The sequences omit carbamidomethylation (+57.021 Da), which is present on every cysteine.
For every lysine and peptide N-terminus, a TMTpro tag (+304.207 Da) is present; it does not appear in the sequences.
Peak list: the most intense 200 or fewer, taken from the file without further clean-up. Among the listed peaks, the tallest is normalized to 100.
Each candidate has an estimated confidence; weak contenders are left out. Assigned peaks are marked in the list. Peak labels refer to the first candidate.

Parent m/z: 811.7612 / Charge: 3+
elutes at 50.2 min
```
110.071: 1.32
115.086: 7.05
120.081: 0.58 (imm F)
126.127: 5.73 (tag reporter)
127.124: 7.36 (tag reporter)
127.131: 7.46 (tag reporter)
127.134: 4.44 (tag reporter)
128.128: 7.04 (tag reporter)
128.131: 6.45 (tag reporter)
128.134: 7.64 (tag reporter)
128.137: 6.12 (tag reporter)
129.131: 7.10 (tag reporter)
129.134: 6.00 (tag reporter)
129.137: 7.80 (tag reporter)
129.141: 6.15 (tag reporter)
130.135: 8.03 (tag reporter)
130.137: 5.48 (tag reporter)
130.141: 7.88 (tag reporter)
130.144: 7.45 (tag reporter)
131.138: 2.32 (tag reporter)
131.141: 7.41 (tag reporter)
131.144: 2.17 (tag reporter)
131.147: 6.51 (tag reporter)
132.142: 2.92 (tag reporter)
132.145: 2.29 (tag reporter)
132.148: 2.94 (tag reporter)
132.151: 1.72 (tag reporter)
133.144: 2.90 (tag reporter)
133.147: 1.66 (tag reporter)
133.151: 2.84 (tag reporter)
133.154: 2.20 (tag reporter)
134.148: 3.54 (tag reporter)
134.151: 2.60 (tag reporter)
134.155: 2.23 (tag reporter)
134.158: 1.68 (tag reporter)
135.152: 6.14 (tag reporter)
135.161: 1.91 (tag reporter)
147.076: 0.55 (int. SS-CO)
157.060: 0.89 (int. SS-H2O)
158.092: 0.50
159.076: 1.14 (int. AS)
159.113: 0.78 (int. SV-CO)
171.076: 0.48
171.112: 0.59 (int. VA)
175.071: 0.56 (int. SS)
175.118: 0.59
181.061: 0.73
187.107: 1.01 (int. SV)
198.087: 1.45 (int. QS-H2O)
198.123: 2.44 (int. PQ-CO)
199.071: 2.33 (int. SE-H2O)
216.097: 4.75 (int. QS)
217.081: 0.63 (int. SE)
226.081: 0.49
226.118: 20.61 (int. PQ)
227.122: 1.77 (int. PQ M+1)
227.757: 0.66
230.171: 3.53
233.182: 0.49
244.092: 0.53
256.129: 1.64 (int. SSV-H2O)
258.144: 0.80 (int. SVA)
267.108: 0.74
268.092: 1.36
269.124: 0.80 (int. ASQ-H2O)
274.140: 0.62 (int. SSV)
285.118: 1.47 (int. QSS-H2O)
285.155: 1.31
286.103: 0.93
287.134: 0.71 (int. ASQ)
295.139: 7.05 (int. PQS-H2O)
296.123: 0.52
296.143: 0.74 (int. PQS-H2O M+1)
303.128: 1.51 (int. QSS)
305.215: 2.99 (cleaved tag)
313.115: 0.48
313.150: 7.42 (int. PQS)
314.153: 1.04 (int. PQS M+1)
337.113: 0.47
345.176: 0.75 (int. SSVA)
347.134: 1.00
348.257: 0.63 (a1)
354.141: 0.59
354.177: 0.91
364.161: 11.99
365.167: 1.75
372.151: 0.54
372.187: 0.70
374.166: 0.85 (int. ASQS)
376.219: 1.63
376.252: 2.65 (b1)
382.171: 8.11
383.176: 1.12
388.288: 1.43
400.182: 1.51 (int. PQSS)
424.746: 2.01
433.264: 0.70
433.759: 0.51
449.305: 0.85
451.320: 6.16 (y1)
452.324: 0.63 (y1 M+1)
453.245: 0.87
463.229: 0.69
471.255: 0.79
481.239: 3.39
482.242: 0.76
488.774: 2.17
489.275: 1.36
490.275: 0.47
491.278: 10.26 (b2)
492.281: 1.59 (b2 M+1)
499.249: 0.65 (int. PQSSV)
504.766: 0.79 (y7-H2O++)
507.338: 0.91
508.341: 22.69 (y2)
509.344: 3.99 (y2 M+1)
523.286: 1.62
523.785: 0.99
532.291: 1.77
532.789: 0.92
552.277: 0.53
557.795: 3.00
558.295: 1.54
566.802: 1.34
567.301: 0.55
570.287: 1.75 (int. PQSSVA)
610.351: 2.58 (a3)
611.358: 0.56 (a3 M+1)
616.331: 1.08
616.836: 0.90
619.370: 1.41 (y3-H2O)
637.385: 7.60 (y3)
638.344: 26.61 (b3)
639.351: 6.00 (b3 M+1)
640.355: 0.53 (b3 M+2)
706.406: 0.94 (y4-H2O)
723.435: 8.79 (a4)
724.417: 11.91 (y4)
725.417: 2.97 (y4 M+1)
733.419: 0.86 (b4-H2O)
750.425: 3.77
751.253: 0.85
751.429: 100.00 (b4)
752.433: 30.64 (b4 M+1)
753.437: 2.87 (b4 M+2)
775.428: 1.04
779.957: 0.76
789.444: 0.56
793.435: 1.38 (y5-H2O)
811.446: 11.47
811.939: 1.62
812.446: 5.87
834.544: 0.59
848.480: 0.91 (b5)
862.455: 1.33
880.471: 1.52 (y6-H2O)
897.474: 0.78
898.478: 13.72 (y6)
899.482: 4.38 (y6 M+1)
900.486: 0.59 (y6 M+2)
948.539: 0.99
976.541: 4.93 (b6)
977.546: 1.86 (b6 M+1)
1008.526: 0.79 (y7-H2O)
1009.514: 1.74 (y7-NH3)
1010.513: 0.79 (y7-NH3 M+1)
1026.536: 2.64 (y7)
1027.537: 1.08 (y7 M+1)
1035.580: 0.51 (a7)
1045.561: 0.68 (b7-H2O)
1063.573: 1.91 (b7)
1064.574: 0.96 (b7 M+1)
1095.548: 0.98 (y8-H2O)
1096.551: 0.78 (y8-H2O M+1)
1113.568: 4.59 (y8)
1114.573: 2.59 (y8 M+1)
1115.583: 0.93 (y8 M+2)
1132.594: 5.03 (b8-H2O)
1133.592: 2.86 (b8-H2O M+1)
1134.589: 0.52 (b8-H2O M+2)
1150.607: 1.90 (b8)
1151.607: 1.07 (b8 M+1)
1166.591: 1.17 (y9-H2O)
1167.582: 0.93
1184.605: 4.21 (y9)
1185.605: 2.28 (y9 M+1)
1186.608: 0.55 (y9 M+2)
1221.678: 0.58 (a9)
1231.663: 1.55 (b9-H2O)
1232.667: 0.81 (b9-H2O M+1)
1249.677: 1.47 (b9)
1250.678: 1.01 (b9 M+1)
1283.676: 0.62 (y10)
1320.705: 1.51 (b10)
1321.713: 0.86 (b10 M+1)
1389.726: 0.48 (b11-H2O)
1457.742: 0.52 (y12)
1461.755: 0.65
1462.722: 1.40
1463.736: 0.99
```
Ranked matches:
  ADFLPQSSVASQSSSEGK	very strong
Formula: C92[13C]14H171N23[15N]4O37
Error: -2.6 ppm
Share of listed intensity explained: 83%
Bond coverage: 16 of 17
Protein match: E3 ubiquitin-protein ligase Praja-1 (PJA1, Q8NG27)
Position in protein: 195-212
Order taken from the database: none

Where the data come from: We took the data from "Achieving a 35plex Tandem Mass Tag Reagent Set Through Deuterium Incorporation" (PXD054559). This sample is of Homo sapiens origin. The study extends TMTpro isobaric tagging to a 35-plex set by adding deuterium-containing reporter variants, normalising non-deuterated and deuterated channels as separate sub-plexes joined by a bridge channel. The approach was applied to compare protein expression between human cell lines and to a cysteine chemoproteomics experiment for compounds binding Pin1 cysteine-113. The sample: material: cells. The peptides result from digestion with trypsin. The experiment used HCD for fragmentation.